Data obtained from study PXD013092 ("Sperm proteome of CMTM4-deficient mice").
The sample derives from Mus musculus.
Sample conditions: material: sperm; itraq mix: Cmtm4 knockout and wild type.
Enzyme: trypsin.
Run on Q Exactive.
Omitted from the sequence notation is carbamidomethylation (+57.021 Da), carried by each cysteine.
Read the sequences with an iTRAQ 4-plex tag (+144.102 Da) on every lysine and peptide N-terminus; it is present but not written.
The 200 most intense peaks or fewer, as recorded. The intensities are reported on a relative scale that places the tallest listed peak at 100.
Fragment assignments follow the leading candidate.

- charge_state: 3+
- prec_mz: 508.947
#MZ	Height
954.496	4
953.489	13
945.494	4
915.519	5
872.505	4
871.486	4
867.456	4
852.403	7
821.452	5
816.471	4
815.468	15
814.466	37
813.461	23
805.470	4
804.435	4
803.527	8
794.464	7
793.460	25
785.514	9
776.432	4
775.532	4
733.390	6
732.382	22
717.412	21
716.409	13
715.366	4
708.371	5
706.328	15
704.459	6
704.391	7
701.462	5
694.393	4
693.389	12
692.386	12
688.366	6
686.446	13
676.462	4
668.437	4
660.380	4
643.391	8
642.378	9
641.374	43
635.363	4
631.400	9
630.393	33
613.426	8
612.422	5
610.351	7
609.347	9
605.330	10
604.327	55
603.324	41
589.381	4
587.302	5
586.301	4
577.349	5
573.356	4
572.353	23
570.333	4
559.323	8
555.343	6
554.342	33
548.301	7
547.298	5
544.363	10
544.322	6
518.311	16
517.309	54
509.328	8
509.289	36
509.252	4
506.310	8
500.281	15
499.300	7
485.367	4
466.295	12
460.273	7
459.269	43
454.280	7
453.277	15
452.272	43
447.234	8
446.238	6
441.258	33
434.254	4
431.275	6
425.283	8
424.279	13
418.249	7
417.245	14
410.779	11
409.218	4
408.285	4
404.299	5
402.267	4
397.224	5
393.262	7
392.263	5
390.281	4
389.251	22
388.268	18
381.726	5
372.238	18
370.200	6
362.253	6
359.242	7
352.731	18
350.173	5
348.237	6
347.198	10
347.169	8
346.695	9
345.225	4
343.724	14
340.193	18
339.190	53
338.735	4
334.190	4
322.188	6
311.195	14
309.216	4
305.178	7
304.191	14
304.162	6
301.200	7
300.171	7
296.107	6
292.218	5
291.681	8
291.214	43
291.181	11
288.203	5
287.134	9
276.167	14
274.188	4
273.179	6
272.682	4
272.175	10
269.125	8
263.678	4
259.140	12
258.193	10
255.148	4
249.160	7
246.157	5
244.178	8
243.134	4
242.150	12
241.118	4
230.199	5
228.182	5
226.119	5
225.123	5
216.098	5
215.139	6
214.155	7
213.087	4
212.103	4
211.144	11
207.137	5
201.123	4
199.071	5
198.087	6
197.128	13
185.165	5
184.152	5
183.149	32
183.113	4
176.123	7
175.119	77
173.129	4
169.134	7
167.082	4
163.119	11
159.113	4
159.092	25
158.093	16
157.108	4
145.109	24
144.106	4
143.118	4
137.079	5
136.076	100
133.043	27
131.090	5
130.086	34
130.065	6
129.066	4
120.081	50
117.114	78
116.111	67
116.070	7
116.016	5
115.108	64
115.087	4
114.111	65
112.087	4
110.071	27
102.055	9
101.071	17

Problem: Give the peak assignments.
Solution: immonium Y (136.08); reporter (117.11); y1 (175.12); reporter (116.11); reporter (114.11); reporter (115.11); y4 (517.31); b3 (459.27); y5 (630.39); b3-H2O (441.26); b4-H2O (554.34); immonium C(cam) (133.04); y6 (793.46); intact tag (145.11); b4 (572.35); y3 (389.25); b5 (732.38); b2 (372.24); immonium Q (101.07); y1-NH3 (158.09); y4 13C (518.31); y4-NH3 (500.28); y2 (276.17); y7 (953.49); y2-NH3 (259.14); y5 13C (631.40); b1 (244.18); y4-H2O (499.30); y1 13C (176.12); y6 13C (794.46); b3 13C (460.27); a5 (704.39); b5 13C (733.39); a3 (431.28); b4-H2O 13C (555.34); immonium Y 13C (137.08); y1-H2O (157.11); b4 13C (573.36); y6-NH3 (776.43); immonium R-NH3 (112.09); y7 13C (954.50)

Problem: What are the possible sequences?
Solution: VQSLCYLQLTR
Match confidence: almost certain